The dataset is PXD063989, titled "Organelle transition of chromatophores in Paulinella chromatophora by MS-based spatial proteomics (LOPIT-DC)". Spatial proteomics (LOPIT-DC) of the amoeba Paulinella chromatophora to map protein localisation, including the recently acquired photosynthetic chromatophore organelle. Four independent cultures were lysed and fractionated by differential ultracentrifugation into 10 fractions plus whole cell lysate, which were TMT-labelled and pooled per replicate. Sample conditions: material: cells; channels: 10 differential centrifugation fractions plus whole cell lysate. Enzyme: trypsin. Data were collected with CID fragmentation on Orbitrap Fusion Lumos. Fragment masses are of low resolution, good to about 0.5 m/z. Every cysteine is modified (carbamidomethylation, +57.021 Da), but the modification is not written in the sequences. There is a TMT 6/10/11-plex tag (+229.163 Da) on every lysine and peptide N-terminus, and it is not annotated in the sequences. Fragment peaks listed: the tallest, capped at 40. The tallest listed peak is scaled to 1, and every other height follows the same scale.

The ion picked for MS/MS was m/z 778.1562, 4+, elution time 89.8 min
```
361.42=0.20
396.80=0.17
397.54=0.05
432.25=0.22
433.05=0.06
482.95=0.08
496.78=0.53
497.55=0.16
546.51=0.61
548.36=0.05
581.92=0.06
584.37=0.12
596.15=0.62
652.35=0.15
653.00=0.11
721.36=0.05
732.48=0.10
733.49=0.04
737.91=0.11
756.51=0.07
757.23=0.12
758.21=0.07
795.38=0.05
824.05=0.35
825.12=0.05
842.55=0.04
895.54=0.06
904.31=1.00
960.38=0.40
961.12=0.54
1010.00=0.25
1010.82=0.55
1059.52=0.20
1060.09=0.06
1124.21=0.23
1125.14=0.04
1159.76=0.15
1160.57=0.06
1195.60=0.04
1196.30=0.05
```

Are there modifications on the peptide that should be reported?
None.

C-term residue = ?
R, arginine.

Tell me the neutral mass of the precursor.
It comes to 3108.596 Da, via (m/z − 1.00728) × 4.

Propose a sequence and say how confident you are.
LVAAHAAEVVLCGDTYDEAYKEAR
How sure: very strong, 99%
Could also be: none

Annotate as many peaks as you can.
y4	732.48
y5	895.54
y7++	548.36
y10++	737.91
y11++	795.38
y12++	824.05
y13++	904.31
y14++	960.38
y15++	1010.00
y16++	1059.52
y17++	1124.21
y18++	1159.76
b4	584.37
b5	721.36
b5++	361.42
b6++	396.80
b7++	432.25
b8++	496.78
b9++	546.51
b10++	596.15
b11++	652.35
y4 iso1	733.49

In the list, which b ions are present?
b4, b5, b6, b7, b8, b9, b10 and b11.

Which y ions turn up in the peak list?
y4, y5, y7, y10, y11, y12, y13, y14, y15, y16, y17 and y18.